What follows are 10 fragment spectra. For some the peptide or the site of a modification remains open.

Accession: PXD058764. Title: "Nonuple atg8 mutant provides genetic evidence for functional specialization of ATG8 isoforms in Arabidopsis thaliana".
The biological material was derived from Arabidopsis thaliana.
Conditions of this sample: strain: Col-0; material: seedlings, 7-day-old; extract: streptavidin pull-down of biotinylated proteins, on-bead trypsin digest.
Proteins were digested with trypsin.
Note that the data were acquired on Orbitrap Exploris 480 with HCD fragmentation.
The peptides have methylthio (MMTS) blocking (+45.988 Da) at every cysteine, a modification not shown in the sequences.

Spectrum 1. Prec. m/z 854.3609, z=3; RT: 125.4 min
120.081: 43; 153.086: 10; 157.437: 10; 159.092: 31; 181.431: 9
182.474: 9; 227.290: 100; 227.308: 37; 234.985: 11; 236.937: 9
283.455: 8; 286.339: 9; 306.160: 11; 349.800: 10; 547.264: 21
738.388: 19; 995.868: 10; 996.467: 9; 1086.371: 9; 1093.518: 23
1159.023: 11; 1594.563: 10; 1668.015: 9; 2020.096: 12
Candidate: MTLEDDADEDWFPEEPFEAFK
Estimated confidence: 0.60
Competing matches: other (0.40)
Annotation:
120.081	imm F
159.092	imm W
1093.518	y9
547.264	y9++
738.388	y6
996.467	y8

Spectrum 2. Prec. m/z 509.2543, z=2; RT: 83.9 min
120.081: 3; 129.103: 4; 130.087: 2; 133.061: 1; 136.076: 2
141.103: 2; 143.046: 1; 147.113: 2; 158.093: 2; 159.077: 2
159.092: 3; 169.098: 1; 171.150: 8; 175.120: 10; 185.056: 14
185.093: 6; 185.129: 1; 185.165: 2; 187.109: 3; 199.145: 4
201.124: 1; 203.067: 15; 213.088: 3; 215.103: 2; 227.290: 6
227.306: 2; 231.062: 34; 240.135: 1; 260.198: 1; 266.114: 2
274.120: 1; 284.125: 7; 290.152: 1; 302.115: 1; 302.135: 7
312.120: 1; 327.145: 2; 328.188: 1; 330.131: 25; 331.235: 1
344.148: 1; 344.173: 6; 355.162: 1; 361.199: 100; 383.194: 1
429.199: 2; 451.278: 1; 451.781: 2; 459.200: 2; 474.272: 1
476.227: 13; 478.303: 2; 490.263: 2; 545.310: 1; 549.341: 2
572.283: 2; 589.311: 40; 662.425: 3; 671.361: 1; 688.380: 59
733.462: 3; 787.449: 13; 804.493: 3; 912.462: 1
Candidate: DDVVLDWR
Estimated confidence: 0.99
Precursor error: +1.3 ppm
Explained intensity: 79%
Backbone bonds with an ion: 6 of 7
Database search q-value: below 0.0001
Annotation:
361.199	y2
688.380	y5
589.311	y4
231.062	b2
330.131	b3
203.067	a2
787.449	y6
476.227	y3
175.120	y1
171.150	int. VV-CO
302.135	a3
344.173	y2-NH3
199.145	int. VV
187.109	int. DV-CO
159.092	imm W
459.200	y3-NH3
429.199	b4
572.283	y4-NH3
215.103	int. DV
158.093	y1-NH3
274.120	int. DW-CO
328.188	int. VLD
312.120	b3-H2O
302.115	int. DW

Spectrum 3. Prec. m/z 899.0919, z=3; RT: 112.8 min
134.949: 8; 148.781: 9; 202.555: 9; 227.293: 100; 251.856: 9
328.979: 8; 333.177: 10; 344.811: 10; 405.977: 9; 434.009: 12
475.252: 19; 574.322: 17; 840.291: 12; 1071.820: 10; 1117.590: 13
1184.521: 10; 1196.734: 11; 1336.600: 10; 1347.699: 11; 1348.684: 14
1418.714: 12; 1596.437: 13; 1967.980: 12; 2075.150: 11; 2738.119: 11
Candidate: TDCTMLEINPLAETSTNQLVAADAK
Estimated confidence: 0.90
Precursor error: -0.4 ppm
Explained intensity: 28%
Backbone bonds with an ion: 7 of 24
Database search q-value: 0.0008
Annotation:
475.252	y5
574.322	y6
1117.590	y11
840.291	b7
1418.714	y14
1967.980	y19-NH3
1347.699	y13
333.177	y3

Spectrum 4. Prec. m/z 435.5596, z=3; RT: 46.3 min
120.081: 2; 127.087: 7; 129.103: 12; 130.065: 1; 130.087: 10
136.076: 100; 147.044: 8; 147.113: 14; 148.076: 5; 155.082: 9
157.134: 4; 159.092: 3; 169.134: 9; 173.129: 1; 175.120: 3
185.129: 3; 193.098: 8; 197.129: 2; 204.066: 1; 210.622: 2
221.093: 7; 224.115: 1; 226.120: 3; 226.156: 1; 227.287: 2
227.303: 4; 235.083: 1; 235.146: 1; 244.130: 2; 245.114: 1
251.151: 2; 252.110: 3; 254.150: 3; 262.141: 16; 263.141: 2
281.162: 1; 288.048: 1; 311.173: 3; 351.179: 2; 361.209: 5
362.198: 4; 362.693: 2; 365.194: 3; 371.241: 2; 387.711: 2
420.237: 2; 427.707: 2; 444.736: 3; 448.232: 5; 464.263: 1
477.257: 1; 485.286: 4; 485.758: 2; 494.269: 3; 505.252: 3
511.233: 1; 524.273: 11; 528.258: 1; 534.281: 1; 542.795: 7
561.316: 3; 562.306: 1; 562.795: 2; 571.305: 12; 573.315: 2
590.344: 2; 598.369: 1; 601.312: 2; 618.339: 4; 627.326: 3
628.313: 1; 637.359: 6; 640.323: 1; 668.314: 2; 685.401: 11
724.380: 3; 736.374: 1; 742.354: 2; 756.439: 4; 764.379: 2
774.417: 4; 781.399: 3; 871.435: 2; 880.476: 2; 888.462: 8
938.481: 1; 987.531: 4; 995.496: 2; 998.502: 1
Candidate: YGPVNHIYVDK
Estimated confidence: 0.99
Precursor error: +0.7 ppm
Explained intensity: 76%
Backbone bonds with an ion: 10 of 10
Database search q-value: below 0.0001
Annotation:
136.076	imm Y
262.141	y2
147.113	y1
571.305	y10++
129.103	y1-H2O
524.273	y4
130.087	y1-NH3
155.082	int. GP
169.134	int. PV-CO
888.462	y7
193.098	a2
127.087	int. GP-CO
221.093	b2
542.795	y9++
637.359	y5
448.232	int. PVNH
361.209	y3
774.417	y6
362.198	y9+++
987.531	y8
365.194	int. NHI
444.736	y7++
561.316	int. PVNHI
252.110	int. NH
781.399	b7
311.173	int. PVN
724.380	int. PVNHIY
254.150	int. GPV
494.269	y8++
197.129	int. PV
244.130	y2-H2O
562.795	y10-NH3++
387.711	y6++
263.141	int. YV
485.758	y8-NH3++
351.179	int. VNH
764.379	b7-NH3
668.314	b6
251.151	int. HI
871.435	y7-NH3
528.258	int. NHIY
562.306	y10-H2O++
245.114	y2-NH3
464.263	int. VNHI
224.115	int. NH-CO
235.146	int. YV-CO
534.281	y9-NH3++
640.323	a6

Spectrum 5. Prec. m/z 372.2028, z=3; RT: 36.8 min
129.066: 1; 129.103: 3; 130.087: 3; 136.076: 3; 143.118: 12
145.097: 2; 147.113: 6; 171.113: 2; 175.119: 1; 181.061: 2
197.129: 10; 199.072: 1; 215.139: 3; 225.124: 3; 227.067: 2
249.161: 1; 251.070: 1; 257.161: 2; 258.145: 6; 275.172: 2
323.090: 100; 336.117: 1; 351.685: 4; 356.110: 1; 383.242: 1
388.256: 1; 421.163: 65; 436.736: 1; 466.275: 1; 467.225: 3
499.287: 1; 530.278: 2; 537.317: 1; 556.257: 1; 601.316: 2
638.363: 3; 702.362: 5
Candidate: ELGITAM[+15.9949]HVK
Estimated confidence: 0.90
Precursor error: +1.2 ppm
Explained intensity: 15%
Backbone bonds with an ion: 6 of 9
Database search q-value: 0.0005
Annotation:
147.113	y1
702.362	y6
351.685	y6++
129.103	y1-H2O
638.363	y6-CH4SO
130.087	y1-NH3
215.139	a2
225.124	b2-H2O
601.316	y5
530.278	y4
537.317	y5-CH4SO
383.242	y3
436.736	y8++
466.275	y4-CH4SO

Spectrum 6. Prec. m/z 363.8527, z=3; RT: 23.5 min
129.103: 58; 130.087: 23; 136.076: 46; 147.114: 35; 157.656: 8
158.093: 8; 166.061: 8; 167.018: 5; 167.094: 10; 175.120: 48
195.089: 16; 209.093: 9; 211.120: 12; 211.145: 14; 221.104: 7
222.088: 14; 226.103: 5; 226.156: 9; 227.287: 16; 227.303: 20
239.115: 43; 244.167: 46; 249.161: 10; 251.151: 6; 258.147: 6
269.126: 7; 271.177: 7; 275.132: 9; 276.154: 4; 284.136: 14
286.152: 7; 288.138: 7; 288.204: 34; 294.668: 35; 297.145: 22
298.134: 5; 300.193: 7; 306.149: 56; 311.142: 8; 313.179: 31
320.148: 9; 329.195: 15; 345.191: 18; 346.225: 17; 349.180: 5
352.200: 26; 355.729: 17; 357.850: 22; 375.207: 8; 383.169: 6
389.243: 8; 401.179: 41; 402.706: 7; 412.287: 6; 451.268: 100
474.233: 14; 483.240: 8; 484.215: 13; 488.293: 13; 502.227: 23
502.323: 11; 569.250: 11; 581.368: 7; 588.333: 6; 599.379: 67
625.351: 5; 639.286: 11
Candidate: ERDTHYLR
Estimated confidence: 0.99
Precursor error: -0.0 ppm
Explained intensity: 38%
Backbone bonds with an ion: 6 of 7
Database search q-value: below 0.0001
Annotation:
451.268	y3
175.120	y1
136.076	imm Y
401.179	b3
294.668	y4++
288.204	y2
502.227	b4
357.850	p-H2O+++
345.191	y5++
474.233	a4
484.215	b4-H2O
639.286	b5
320.148	b5++
311.142	b5-H2O++
158.093	y1-NH3
269.126	b2-NH3
286.152	b2
402.706	y6++
271.177	y2-NH3
588.333	y4
383.169	b3-H2O

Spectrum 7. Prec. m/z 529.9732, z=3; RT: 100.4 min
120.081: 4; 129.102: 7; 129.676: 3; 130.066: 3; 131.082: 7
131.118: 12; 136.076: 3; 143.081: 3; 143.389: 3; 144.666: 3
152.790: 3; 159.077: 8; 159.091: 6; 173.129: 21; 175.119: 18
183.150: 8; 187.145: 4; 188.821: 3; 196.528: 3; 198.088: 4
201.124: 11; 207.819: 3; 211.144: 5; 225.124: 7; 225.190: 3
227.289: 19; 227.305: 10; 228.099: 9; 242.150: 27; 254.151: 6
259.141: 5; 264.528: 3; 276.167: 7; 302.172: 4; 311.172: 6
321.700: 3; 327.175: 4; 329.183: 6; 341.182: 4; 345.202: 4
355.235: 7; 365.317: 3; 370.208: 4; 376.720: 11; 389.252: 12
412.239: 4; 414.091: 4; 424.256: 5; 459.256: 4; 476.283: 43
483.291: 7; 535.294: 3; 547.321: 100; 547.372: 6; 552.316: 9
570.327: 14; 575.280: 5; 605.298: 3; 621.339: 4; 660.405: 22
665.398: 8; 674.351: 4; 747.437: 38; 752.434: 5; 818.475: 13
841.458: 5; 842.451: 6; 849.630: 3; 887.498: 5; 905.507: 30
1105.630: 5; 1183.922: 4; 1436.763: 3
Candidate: IQLQSISASLASLTR
Estimated confidence: 0.99
Precursor error: -0.9 ppm
Explained intensity: 68%
Backbone bonds with an ion: 13 of 14
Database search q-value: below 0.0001
Annotation:
547.321	y5
476.283	y4
747.437	y7
905.507	y9
242.150	b2
660.405	y6
173.129	int. SI-CO
175.119	y1
570.327	b5
818.475	y8
389.252	y3
201.124	int. SI
552.316	b5-H2O
159.077	int. SA
665.398	b6-H2O
225.124	b2-NH3
131.082	int. SA-CO
483.291	b4
276.167	y2
355.235	b3
329.183	int. LQS
311.172	int. LQS-H2O
259.141	y2-NH3
887.498	y9-H2O
752.434	b7-H2O
1105.630	y11
459.256	y4-NH3
370.208	int. QLQ
302.172	int. SLT
321.700	y6-H2O++

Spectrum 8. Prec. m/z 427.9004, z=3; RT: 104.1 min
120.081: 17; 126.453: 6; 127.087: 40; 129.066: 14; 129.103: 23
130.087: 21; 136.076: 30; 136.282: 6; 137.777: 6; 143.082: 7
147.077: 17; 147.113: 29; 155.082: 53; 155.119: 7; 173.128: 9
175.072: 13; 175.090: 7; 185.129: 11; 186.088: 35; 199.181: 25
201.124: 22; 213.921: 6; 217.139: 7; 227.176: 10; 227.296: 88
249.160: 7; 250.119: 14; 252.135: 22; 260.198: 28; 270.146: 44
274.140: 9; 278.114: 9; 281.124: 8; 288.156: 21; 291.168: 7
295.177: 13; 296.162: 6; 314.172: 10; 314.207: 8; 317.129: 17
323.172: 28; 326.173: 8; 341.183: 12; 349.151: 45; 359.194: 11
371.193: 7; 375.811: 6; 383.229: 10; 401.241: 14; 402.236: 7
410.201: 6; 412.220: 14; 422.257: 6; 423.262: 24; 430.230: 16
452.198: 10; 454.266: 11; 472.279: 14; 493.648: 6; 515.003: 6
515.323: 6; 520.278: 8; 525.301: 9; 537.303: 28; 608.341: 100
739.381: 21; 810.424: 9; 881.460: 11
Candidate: SSLIAAMANYLK
Estimated confidence: 0.99
Precursor error: -0.4 ppm
Explained intensity: 47%
Backbone bonds with an ion: 10 of 11
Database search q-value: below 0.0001
Annotation:
608.341	y5
349.151	int. ANY
270.146	b3-H2O
136.076	imm Y
147.113	y1
537.303	y4
260.198	y2
423.262	y3
129.103	y1-H2O
288.156	b3
130.087	y1-NH3
739.381	y6
317.129	int. MAN
147.077	a2
401.241	b4
472.279	b5
175.072	b2
454.266	b5-H2O
881.460	y8
383.229	b4-H2O
810.424	y7
525.301	b6-H2O
520.278	y4-NH3
314.207	int. SLI
296.162	y5-NH3++

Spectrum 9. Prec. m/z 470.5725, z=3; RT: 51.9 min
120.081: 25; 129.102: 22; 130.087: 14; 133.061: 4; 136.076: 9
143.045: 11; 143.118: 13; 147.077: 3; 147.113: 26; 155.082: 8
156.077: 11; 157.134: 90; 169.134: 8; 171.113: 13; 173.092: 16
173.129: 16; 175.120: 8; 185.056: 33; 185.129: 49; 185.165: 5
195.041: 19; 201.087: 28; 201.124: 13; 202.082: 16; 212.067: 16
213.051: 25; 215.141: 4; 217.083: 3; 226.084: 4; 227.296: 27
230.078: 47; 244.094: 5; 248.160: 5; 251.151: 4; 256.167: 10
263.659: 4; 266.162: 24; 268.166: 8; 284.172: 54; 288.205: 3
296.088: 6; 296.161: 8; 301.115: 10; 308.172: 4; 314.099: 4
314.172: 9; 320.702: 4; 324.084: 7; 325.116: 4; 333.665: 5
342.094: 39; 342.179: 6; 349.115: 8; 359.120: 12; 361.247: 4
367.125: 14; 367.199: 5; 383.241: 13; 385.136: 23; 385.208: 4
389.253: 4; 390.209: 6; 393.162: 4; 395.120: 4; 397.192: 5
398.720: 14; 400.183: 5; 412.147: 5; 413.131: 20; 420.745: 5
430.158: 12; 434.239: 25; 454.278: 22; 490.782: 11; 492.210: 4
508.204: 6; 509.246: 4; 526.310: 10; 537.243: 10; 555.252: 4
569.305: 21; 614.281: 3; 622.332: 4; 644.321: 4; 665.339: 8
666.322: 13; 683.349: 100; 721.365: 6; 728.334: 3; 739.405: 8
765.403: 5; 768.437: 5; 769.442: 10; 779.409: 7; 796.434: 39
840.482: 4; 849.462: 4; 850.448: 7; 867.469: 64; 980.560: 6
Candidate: DNEAIAINDAVHK
Estimated confidence: 0.99
Precursor error: +0.7 ppm
Explained intensity: 70%
Backbone bonds with an ion: 11 of 12
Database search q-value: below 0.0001
Annotation:
683.349	y6
157.134	int. AI-CO
867.469	y8
284.172	y2
185.129	int. AI
230.078	b2
796.434	y7
342.094	b3-NH3
201.087	int. EA
147.113	y1
434.239	y8++
213.051	b2-NH3
266.162	y2-H2O
454.278	y4
129.102	y1-H2O
569.305	y5
413.131	b4-NH3
173.092	int. EA-CO
202.082	a2
212.067	b2-H2O
398.720	y7++
130.087	y1-NH3
666.322	y6-NH3
383.241	y3
143.118	int. AV-CO
171.113	int. AV
359.120	b3
430.158	b4
490.782	y9++
256.167	int. AIA
301.115	int. NDA
314.172	int. EAI
665.339	y6-H2O
296.161	int. EAI-H2O
850.448	y8-NH3
779.409	y7-NH3
342.179	y6++
390.209	y7-NH3++
980.560	y9
412.147	b4-H2O
400.183	int. NDAV
244.094	int. NE
333.665	y6-NH3++
308.172	int. AVH
849.462	y8-H2O
385.208	int. EAIA
226.084	int. NE-H2O
614.281	b6

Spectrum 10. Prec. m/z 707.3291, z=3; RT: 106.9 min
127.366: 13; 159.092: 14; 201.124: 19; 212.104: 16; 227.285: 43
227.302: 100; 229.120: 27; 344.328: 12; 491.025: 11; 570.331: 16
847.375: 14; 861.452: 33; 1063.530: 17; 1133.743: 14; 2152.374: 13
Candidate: VEWSQDTPNAMYQYFIK
Estimated confidence: 0.90
Precursor error: -3.1 ppm
Explained intensity: 35%
Backbone bonds with an ion: 4 of 16
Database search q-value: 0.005
Annotation:
861.452	y6
229.120	b2
201.124	a2
1063.530	y8
570.331	y4
159.092	imm W